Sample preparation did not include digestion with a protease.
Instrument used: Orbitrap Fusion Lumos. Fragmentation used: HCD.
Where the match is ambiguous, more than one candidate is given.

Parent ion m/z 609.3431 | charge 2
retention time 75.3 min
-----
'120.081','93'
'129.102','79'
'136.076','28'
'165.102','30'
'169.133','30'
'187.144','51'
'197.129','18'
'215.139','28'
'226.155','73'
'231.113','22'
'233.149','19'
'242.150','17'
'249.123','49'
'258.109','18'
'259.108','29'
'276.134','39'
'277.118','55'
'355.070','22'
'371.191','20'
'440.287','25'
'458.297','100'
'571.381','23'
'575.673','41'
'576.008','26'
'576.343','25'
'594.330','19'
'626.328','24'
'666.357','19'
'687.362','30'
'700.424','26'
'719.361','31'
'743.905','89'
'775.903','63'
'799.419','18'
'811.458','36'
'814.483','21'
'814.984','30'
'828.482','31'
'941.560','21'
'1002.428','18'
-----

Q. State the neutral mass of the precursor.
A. 1216.672 Da, which is the difference m/z − 1.00728 multiplied by 2.

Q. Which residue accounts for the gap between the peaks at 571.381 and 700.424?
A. The spacing of 129.043 matches glutamate (E), whose residue mass is 129.043.

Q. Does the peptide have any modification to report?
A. No.

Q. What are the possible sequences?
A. EFIQELPKTI
Confidence: confident

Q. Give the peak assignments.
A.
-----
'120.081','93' immonium F
'129.102','79' unknown
'136.076','28' unknown
'165.102','30' unknown
'169.133','30' unknown
'187.144','51' unknown
'197.129','18' unknown
'215.139','28' y2-H2O
'226.155','73' unknown
'231.113','22' unknown
'233.149','19' y2
'242.150','17' unknown
'249.123','49' a2
'258.109','18' unknown
'259.108','29' b2-H2O
'276.134','39' unknown
'277.118','55' b2
'355.070','22' unknown
'371.191','20' int(IQE)
'440.287','25' y4-H2O
'458.297','100' y4
'571.381','23' y5
'575.673','41' unknown
'576.008','26' unknown
'576.343','25' unknown
'594.330','19' unknown
'626.328','24' unknown
'666.357','19' unknown
'687.362','30' unknown
'700.424','26' y6
'719.361','31' unknown
'743.905','89' unknown
'775.903','63' unknown
'799.419','18' unknown
'811.458','36' y7-NH3
'814.483','21' unknown
'814.984','30' unknown
'828.482','31' y7
'941.560','21' y8
'1002.428','18' unknown
-----

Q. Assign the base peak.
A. m/z 458.297 represents y4, namely the last 4 residues (PKTI), charge 1+.

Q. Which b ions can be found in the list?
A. b2.